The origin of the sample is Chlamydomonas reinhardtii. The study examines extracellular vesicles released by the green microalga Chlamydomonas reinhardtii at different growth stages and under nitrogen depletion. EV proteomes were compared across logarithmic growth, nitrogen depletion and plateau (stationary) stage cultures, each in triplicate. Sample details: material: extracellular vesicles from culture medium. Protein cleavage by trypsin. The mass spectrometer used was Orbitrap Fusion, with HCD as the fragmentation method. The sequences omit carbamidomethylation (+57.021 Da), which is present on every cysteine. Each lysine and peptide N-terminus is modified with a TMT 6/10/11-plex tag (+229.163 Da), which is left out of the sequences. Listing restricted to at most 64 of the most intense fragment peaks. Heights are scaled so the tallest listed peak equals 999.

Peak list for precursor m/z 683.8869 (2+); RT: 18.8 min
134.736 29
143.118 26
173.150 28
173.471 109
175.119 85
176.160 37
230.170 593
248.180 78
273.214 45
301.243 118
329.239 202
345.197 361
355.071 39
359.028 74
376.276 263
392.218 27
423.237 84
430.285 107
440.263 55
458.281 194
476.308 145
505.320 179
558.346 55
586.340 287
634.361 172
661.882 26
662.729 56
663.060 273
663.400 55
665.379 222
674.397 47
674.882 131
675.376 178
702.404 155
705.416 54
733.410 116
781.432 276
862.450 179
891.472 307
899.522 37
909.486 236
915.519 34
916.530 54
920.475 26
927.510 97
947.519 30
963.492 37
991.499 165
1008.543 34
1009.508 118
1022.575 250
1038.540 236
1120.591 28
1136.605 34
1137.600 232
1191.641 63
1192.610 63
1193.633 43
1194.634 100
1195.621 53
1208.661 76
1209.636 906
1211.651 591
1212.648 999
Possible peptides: {"DIQFEEK": "confident, 99%"}
Modified residues: only the fixed ones
Elemental formula: C56[13C]8H101N11[15N]2O19
Calculated monoisotopic mass: 1365.7546 Da
Mass error: +3.4 ppm
Source protein: Uncharacterized protein (CHLRE_07g324400v5, A0A2K3DJ88)
Position in protein: 35-41
Neutral mass: 1365.759 Da
Order not shown by the fragments: none
Assignments:
230.170	intact tag
345.197	b1
891.472	y5-18
586.340	b3
781.432	y4
376.276	y1
1022.575	y6
909.486	y5
458.281	b2
505.320	y2
862.450	b5
675.376	precursor-17^2
634.361	y3
991.499	b6
674.882	precursor-18^2
733.410	b4
430.285	a2
558.346	a3
705.416	a4